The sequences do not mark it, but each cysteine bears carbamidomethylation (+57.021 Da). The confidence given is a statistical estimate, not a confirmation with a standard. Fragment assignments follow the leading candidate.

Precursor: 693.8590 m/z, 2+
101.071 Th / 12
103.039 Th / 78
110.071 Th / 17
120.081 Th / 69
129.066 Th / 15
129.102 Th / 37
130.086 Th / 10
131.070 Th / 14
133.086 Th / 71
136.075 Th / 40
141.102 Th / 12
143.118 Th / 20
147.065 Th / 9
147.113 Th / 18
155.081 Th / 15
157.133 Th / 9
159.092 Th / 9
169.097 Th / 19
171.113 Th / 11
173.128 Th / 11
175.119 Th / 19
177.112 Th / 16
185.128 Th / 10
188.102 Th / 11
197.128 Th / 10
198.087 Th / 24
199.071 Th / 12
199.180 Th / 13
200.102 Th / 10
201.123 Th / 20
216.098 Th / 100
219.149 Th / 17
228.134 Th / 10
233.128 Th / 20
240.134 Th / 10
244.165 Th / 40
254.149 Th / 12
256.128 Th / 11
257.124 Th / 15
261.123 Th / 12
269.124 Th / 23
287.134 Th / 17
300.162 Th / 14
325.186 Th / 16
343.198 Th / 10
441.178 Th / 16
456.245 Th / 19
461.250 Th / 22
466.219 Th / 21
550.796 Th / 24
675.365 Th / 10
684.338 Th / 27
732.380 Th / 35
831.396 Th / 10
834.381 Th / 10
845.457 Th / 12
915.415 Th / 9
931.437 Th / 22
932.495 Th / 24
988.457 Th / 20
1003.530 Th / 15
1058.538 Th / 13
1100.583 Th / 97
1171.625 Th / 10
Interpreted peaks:
y1 +R: 175.119
y6: 732.380
y7 +L: 845.457
y8 +S: 932.495
y9 +A: 1003.530
y10 +P: 1100.583
y10++: 550.796
y11 +A: 1171.625
b2 +NT: 216.098
b3 +A: 287.134
b2-H2O: 198.087
b2-NH3: 199.071
b3-H2O: 269.124
a2: 188.102
internal APA: 240.134
internal PAS: 256.128
imm W: 159.092
Matches:
- NTAPASLGSLWNR (prob. 99%)
PTMs: none | Calculated mass: 1385.7052 Da | Mass error: -1.2 ppm | Explained intensity: 33% | Bonds covered: 7 of 12 | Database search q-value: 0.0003 | Source protein: Activator of Hsp90 ATPase AHSA1-like N-terminal domain-containing protein (At5g58110, A0A178UFG4) | Position in protein: 42-54 | Observed mass: 1385.703 Da | Order taken from the database: N1-T2, G8-N12

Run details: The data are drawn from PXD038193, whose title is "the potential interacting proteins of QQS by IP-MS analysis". organism=Arabidopsis thaliana. Experimental condition: material: anthers; time: flower stage 12-15; genotype: wild type; extract: anti-FLAG immunoprecipitation. For digestion, trypsin was used. Acquisition details: instrument LTQ, fragmentation HCD.